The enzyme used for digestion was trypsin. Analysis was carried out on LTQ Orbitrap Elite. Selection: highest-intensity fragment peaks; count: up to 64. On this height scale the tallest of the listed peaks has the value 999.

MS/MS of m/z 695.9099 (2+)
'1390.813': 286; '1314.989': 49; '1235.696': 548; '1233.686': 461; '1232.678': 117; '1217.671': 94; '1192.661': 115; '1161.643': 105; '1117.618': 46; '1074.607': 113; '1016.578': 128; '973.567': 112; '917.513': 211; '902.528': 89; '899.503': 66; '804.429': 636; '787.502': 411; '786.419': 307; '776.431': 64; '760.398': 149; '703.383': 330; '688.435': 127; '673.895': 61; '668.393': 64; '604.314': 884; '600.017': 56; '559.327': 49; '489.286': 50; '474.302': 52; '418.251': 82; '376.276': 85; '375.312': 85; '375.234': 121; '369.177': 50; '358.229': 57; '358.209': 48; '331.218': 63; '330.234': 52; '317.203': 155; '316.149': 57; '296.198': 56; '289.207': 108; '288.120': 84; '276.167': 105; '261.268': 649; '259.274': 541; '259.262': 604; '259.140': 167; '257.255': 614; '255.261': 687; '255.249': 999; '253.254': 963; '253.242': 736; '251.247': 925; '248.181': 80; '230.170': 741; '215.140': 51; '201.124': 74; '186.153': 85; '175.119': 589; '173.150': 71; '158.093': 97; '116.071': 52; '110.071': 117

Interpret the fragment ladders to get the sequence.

The neutral mass is 1389.805 Da for the 2+ precursor at m/z 695.9099.

y series, read from the C-terminus, beginning at water plus a proton (19.018):
y1 175.119: +156.101 = R
y2 276.167: +101.048 = T
y3 375.234: +99.067 = V
y4 474.302: +99.068 = V
y6 688.435: +214.133 = a gap that fits L/I + T (order open)
y7 787.502: +99.067 = V
y8 902.528: +115.026 = D
y9 973.567: +71.039 = A
y10 1074.607: +101.040 = T
What is left from the last y ion to MH+: 316.21 = S with the terminal +229.16

With a proton (1.007) as the starting point, the b ladder from the N-terminus reads:
b1 317.203: +316.196 = S with the terminal +229.16
b2 418.251: +101.048 = T
b3 489.286: +71.035 = A
b4 604.314: +115.028 = D
b5 703.383: +99.069 = V
b6 804.429: +101.046 = T
b7 917.513: +113.084 = L/I
b8 1016.578: +99.065 = V
Last b -> MH+ - H2O (whole peptide): 356.22 = an unread stretch

The peptide matched here is [TMT6plex]-STADVTIVVTR; its mass is calculated as 1389.803 Da. Note that the steps do not separate L from I.

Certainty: near certain, 99%
Annotation:
b4	604.314
whole tag	230.170
b6	804.429
y1	175.119
y7	787.502
b5	703.383
b6-H2O	786.419
prec	1390.813
b7	917.513
y2-NH3	259.140
b1	317.203
b8	1016.578
y6	688.435
y3	375.234
y10	1074.607
y9	973.567
a1	289.207
y2	276.167
y1-NH3	158.093
y8	902.528
int. TAD	288.120
b2	418.251
b7-H2O	899.503
a6	776.431
int. DVT	316.149
y4	474.302
b3	489.286
y3-NH3	358.209